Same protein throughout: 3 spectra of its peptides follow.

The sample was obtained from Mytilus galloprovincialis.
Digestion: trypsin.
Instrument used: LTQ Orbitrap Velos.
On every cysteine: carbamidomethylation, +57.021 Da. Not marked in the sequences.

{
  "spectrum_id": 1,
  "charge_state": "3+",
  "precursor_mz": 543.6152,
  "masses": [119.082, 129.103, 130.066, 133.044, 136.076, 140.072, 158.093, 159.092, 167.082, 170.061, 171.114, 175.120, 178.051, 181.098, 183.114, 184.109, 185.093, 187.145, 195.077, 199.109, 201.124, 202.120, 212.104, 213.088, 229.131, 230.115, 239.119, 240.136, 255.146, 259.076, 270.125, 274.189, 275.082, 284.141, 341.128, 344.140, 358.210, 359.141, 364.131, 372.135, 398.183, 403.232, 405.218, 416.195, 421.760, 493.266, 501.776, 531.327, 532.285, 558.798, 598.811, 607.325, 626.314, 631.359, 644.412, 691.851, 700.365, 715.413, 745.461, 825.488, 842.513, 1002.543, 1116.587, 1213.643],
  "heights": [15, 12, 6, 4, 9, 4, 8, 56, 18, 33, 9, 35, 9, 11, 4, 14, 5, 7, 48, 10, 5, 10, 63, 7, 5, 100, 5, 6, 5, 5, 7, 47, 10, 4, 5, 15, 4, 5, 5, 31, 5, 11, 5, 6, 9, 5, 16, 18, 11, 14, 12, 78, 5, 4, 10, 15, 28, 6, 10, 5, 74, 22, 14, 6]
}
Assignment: TQWPNCPTIKEVR
Assignment confidence: 0.99
Also possible: none found
Peaks accounted for:
| m/z | ion |
|---|---|
| 175.120 | y1 |
| 274.189 | y2 |
| 403.232 | y3 |
| 202.120 | y3^2 |
| 531.327 | y4 |
| 644.412 | y5 |
| 745.461 | y6 |
| 842.513 | y7 |
| 421.760 | y7^2 |
| 1002.543 | y8 |
| 501.776 | y8^2 |
| 1116.587 | y9 |
| 558.798 | y9^2 |
| 1213.643 | y10 |
| 607.325 | y10^2 |
| 405.218 | y10^3 |
| 700.365 | y11^2 |
| 230.115 | b2 |
| 416.195 | b3 |
| 158.093 | y1-NH3 |
| 825.488 | y7-NH3 |
| 493.266 | y8-NH3^2 |
| 598.811 | y10-NH3^2 |
| 691.851 | y11-NH3^2 |
| 212.104 | b2-H2O |
| 213.088 | b2-NH3 |
| 398.183 | b3-H2O |
| 171.114 | internal PT-CO |
| 181.098 | internal PT-H2O |
| 199.109 | internal PT |
| 275.082 | internal NC |
| 284.141 | internal WP |
| 341.128 | internal CPT-H2O |
| 359.141 | internal CPT |
| 372.135 | internal PNC |
| 133.044 | imm C(cam) |
| 159.092 | imm W |

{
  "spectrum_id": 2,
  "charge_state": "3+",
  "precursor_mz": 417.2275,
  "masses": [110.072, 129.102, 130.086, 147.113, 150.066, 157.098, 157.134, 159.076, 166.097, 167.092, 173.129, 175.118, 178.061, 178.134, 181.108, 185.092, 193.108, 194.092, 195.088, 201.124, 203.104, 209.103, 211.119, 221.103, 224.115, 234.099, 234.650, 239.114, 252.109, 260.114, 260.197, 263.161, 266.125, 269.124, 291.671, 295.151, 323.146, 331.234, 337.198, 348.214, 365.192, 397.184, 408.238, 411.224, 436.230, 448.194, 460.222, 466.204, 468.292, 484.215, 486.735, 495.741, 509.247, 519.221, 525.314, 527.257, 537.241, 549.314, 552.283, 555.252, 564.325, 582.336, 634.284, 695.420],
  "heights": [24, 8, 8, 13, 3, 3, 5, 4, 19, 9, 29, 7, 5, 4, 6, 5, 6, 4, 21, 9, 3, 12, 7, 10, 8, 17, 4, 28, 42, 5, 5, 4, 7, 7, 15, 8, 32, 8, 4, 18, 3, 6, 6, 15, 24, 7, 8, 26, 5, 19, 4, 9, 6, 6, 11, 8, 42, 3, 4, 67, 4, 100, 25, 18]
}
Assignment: HTTGSALGGHAIK
Assignment confidence: 0.99
Also possible: none found
Peaks accounted for:
| m/z | ion |
|---|---|
| 147.113 | y1 |
| 260.197 | y2 |
| 331.234 | y3 |
| 468.292 | y4 |
| 234.650 | y4^2 |
| 525.314 | y5 |
| 263.161 | y5^2 |
| 582.336 | y6 |
| 291.671 | y6^2 |
| 695.420 | y7 |
| 348.214 | y7^2 |
| 239.114 | b2 |
| 397.184 | b4 |
| 484.215 | b5 |
| 555.252 | b6 |
| 460.222 | b10^2 |
| 495.741 | b11^2 |
| 552.283 | b12^2 |
| 129.102 | y1-H2O |
| 130.086 | y1-NH3 |
| 221.103 | b2-H2O |
| 466.204 | b5-H2O |
| 537.241 | b6-H2O |
| 269.124 | b6-H2O^2 |
| 486.735 | b11-H2O^2 |
| 211.119 | a2 |
| 527.257 | a6 |
| 411.224 | precursor-H2O^3 |
| 159.076 | internal TG |
| 167.092 | internal GH-CO |
| 181.108 | internal HA-CO |
| 185.092 | internal TT-H2O |
| 195.088 | internal GH |
| 203.104 | internal TT |
| 209.103 | internal HA |
| 252.109 | internal GGH |
| 266.125 | internal GHA |
| 323.146 | internal GGHA |
| 365.192 | internal LGGH |
| 110.072 | imm H |

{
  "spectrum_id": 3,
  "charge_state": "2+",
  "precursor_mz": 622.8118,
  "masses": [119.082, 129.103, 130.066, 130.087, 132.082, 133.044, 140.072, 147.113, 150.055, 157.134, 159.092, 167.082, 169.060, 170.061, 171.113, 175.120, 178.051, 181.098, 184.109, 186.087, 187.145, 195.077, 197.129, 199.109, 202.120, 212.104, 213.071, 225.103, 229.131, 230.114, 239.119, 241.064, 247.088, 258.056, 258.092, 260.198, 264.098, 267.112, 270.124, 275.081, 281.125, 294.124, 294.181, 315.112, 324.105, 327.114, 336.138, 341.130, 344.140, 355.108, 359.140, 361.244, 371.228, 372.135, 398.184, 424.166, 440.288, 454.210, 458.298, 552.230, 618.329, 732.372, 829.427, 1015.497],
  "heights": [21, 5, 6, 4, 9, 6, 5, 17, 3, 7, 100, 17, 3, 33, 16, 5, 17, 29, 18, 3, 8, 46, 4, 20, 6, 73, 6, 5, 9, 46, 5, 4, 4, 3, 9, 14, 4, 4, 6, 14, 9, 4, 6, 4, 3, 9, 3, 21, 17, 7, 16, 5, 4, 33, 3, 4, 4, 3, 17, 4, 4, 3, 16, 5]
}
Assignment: TQWPNCPTIK
Assignment confidence: 0.99
Also possible: none found
Peaks accounted for:
| m/z | ion |
|---|---|
| 147.113 | y1 |
| 260.198 | y2 |
| 361.244 | y3 |
| 458.298 | y4 |
| 618.329 | y5 |
| 732.372 | y6 |
| 829.427 | y7 |
| 1015.497 | y8 |
| 230.114 | b2 |
| 129.103 | y1-H2O |
| 130.087 | y1-NH3 |
| 440.288 | y4-H2O |
| 212.104 | b2-H2O |
| 398.184 | b3-H2O |
| 202.120 | a2 |
| 341.130 | internal CPT-H2O |
| 359.140 | internal CPT |
| 372.135 | internal PNC |
| 133.044 | imm C(cam) |
| 159.092 | imm W |

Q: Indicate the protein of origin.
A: Cathepsin B-like cysteine proteinase (MGAL_10B076451, A0A8B6DHE3).

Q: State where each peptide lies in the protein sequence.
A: TQWPNCPTIK (92-101), TQWPNCPTIKEVR (92-104), HTTGSALGGHAIK (273-285).

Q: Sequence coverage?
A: They cover 8% of the protein, 26 of its 337 residues.